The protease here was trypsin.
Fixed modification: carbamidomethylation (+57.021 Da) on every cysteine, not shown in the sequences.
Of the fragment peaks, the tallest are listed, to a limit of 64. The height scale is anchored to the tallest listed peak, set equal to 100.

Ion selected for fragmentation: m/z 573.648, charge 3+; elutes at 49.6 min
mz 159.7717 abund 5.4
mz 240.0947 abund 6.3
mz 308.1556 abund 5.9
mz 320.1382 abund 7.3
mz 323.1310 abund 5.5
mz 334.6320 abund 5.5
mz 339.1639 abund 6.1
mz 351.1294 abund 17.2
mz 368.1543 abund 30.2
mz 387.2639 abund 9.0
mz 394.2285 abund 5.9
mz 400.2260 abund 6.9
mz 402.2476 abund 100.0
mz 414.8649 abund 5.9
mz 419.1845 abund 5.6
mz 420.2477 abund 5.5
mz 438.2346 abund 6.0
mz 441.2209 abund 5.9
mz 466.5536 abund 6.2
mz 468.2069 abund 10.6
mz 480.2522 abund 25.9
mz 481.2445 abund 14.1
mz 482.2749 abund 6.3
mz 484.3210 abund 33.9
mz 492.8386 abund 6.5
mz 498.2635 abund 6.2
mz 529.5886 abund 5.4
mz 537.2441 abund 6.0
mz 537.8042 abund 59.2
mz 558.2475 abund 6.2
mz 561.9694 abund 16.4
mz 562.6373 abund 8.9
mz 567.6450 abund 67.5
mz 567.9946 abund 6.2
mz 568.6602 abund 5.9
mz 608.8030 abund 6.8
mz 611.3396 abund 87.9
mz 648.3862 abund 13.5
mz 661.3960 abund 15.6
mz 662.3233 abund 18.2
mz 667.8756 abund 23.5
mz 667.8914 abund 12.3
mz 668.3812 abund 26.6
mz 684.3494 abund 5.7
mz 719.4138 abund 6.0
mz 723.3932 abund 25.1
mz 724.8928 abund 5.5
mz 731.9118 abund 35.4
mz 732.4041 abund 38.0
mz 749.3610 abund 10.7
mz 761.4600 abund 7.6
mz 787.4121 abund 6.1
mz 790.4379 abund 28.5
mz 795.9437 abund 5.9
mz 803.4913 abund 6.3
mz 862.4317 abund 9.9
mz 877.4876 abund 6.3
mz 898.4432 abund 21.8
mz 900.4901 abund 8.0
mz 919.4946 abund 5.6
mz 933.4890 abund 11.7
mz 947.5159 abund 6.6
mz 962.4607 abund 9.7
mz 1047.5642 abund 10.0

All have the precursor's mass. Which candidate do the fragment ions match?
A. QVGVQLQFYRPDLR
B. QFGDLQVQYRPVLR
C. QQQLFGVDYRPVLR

Answer: C (QQQLFGVDYRPVLR). Matched b and y ions: 2 for A, 5 for B and 10 for C.

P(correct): 0.99
Ions assigned:
m/z 402.2476: y6^2
m/z 611.3396: y10^2
m/z 567.6450: parent-18^3
m/z 537.8042: y9^2
m/z 731.9118: y12^2
m/z 484.3210: y4
m/z 368.1543: b3-17
m/z 668.3812: y11^2 iso1
m/z 480.2522: b4-18
m/z 723.3932: y12-17^2
m/z 667.8756: y11^2
m/z 898.4432: b8-18
m/z 481.2445: b4-17
m/z 387.2639: y3
m/z 900.4901: y7-18
m/z 240.0947: b2-17
m/z 803.4913: y6
m/z 498.2635: b4
m/z 795.9437: y13^2
m/z 684.3494: b6-18